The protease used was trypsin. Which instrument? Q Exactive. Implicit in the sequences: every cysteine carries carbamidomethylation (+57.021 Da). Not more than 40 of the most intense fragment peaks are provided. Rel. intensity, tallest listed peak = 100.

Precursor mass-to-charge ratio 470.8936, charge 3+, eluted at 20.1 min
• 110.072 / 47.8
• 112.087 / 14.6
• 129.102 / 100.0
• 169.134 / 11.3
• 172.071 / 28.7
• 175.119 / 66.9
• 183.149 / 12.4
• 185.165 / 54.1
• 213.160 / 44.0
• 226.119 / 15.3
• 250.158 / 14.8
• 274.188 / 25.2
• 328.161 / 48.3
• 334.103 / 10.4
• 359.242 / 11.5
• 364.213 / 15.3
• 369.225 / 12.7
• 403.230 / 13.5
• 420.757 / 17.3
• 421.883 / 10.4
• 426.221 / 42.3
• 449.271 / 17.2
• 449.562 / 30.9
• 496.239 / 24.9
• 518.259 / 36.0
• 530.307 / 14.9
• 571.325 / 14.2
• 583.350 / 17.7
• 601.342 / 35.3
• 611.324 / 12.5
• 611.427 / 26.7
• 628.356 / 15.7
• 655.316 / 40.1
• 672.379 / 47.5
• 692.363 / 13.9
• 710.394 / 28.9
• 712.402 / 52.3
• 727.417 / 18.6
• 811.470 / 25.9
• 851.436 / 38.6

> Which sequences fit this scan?
M[+15.9949]PESVPVHDEVR - very high

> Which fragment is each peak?
imm H	110.072
imm R-NH3	112.087
y1	175.119
y2	274.188
y5²⁺	328.161
y3	403.230
y11³⁺	421.883
y7²⁺	426.221
prec-CH4SO³⁺	449.562
b5-CH4SO	496.239
y4	518.259
y5	655.316
b7-CH4SO	692.363
y7	851.436